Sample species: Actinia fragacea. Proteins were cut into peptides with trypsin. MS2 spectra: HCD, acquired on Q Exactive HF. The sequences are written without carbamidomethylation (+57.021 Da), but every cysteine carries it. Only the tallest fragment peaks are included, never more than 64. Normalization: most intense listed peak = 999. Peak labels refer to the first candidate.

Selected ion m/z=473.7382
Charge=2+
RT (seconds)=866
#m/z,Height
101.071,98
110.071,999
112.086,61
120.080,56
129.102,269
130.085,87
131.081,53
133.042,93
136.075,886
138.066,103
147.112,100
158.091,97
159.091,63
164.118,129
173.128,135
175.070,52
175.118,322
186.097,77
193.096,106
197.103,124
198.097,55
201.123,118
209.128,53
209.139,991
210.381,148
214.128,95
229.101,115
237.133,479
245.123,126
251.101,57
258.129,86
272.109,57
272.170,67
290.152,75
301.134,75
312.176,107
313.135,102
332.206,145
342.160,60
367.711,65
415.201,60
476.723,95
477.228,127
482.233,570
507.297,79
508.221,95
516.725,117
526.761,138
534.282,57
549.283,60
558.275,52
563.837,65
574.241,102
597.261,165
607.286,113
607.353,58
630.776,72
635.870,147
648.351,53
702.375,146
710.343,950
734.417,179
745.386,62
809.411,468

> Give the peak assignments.
175.118 → y1 +R
482.233 → y4 +GYS
597.261 → y5 +D
710.343 → y6 +L
809.411 → y7 +V
237.133 → b2 +HV
158.091 → y1-NH3
245.123 → y2-NH3
332.206 → b3-H2O
209.139 → a2
251.101 → int(YS)
110.071 → immonium H
112.086 → immonium R-NH3
136.075 → immonium Y

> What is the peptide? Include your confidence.
HVLDGYSR, firm

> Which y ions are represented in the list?
y1, y4, y5, y6 and y7.

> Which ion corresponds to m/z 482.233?
That's y4 at m/z 482.233, in other words the last 4 residues (GYSR), charge 1+.

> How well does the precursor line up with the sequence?
Error in ppm: -5.3 (calculated m/z 473.7407).

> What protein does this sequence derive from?
V-type proton ATPase subunit F-like (LOC116299513, A0A6P8IA46, Actinia tenebrosa), residues 117 to 124.